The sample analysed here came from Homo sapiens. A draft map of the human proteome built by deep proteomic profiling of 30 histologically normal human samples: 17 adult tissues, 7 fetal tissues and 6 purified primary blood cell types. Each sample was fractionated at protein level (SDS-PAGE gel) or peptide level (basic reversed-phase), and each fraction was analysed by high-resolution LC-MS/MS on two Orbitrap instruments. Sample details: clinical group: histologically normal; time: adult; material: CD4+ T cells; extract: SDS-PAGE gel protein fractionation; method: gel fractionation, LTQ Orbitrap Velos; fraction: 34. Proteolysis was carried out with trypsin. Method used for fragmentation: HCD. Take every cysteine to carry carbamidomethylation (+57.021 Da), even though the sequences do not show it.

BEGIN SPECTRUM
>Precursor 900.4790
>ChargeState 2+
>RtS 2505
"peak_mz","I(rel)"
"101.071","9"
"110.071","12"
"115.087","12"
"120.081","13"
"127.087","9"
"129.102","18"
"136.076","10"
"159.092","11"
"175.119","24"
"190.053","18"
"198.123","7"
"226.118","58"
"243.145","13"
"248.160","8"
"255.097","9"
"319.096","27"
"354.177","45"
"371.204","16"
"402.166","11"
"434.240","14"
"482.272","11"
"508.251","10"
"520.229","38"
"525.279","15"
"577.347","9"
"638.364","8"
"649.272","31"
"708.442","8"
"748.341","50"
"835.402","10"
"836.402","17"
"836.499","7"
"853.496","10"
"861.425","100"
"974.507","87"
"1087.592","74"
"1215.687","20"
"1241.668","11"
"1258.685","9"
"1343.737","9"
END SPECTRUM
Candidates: {"(carb)-TSPQQKLIIVEGCQR": "firm, 99%"}
Calculated monoisotopic mass: 1798.9360 Da | Precursor mass error: +4.2 ppm | Matched intensity: 65% | Cleavages seen: 9 of 14 | Stretches of unproven order: T1-Q4, G12-Q14
Interpreted peaks: y7 = 861.425, y8 = 974.507, y9 = 1087.592, int. PQ = 226.118, y6 = 748.341, int. PQQ = 354.177, y4 = 520.229, y5 = 649.272, y1 = 175.119, y10 = 1215.687, int. PQQK = 482.272, y11 = 1343.737, Q immonium = 101.071, int. PQQKLI = 708.442, int. PQ-CO = 198.123